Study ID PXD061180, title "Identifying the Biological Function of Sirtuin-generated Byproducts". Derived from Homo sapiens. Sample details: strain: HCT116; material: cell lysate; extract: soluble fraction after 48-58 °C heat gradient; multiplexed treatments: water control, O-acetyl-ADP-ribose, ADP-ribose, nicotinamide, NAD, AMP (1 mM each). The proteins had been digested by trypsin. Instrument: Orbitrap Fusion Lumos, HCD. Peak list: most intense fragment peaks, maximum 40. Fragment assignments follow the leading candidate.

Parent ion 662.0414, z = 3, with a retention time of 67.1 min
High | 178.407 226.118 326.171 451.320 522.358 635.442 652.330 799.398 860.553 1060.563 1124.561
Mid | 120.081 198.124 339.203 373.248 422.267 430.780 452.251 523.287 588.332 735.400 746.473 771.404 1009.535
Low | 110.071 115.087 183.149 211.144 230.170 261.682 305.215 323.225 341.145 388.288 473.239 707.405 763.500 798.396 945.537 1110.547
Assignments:
y1 +K(+304.21): 451.320
y2 +A: 522.358
y2²⁺: 261.682
y3 +L: 635.442
y4 +Q: 763.500
y5 +P: 860.553
y5²⁺: 430.780
b1 +(+304.21)-M(+15.99): 452.251
b2 +A: 523.287
b3 +E: 652.330
b4 +F: 799.398
b6 +PL: 1009.535
b7 +D: 1124.561
y4-NH3: 746.473
y5-NH3²⁺: 422.267
b3-CH4SO: 588.332
b4-CH4SO: 735.400
b6-CH4SO: 945.537
b7-CH4SO: 1060.563
a4: 771.404
int PL-CO: 183.149
int PQ-CO: 198.124
int PL: 211.144
int PQ: 226.118
int PLD: 326.171
int PQL: 339.203
int DPQ: 341.145
int FPLD: 473.239
Imm-F: 120.081
intact tag: 305.215
Proposed peptides:
1. (+304.21)-M(+15.99)AEFPLDPQLAK(+304.21)	0.99
Theoretical neutral mass: 1983.0996 Da | Precursor mass error: +1.4 ppm | Matched intensity: 88% | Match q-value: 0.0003 | Taxon: Homo sapiens